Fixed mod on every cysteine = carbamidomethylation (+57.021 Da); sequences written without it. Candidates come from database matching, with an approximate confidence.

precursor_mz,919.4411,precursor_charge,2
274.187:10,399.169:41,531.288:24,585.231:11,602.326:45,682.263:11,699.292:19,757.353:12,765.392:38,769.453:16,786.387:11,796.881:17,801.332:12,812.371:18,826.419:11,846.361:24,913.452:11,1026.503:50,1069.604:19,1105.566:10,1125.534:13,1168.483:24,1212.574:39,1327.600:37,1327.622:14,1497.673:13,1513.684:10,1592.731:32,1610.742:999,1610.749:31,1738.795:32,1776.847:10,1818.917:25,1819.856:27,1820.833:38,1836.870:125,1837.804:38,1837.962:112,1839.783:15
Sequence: VQPWDWNFYAEQVR
ID confidence: 99%
Modifications: none
Calculated mass: 1836.8584 Da
Explained intensity: 70%
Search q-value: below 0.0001
Observed mass: 1836.868 Da
Explained peaks:
ion	m/z
y(2)	274.187
int(PWD)	399.169
y(4)	531.288
y(5)	602.326
int(PWDWN)	699.292
y(11)^2	757.353
y(6)	765.392
b(6)	812.371
int(PWDWNF)	846.361
y(8)	1026.503
y(9)	1212.574
y(10)	1327.600
y(11)	1513.684
y(12)-18	1592.731
y(12)	1610.742
y(13)	1738.795

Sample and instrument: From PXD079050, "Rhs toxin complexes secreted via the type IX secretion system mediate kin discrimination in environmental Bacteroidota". The biological source of the sample is Chryseobacterium nematophagum. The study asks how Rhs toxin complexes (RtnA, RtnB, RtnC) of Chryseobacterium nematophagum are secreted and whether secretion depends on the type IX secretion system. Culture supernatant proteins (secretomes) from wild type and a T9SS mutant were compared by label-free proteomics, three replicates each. Experimental condition: material: culture supernatant (secreted proteins); time: overnight culture; extract: TCA precipitation. Proteins were digested with trypsin. The instrument in this experiment was timsTOF HT.